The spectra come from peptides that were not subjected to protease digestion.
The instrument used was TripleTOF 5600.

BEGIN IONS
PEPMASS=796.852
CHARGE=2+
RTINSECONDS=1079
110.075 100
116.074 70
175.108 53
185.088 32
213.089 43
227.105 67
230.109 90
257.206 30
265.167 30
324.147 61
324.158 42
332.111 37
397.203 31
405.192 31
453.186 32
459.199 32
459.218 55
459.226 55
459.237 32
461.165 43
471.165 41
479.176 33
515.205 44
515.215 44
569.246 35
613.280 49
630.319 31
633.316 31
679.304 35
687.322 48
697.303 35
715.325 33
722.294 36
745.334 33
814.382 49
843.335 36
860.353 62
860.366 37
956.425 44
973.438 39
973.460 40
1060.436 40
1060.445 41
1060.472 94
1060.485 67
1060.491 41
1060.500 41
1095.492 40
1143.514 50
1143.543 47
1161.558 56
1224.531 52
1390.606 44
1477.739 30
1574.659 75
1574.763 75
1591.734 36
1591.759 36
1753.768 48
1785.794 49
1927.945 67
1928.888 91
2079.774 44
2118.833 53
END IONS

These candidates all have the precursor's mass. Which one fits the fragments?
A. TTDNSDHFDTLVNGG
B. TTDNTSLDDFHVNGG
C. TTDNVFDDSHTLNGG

TTDNTSLDDFHVNGG, option B. Counting the matched b and y ions gives 2 for A, 7 for B and 2 for C.

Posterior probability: 0.99
Assignments:
* 630.319 = y6
* 745.334 = y7
* 860.353 = y8
* 973.438 = y9
* 1060.472 = y10
* 1161.558 = y11
* 1390.606 = y13
* 613.280 = y6-NH3
* 843.335 = y8-NH3
* 956.425 = y9-NH3
* 1143.514 = y11-H2O
* 185.088 = b2-H2O
* 515.205 = b5-H2O
* 715.325 = b7-H2O
* 722.294 = b13-NH3^2+
* 175.108 = a2
* 110.075 = imm. H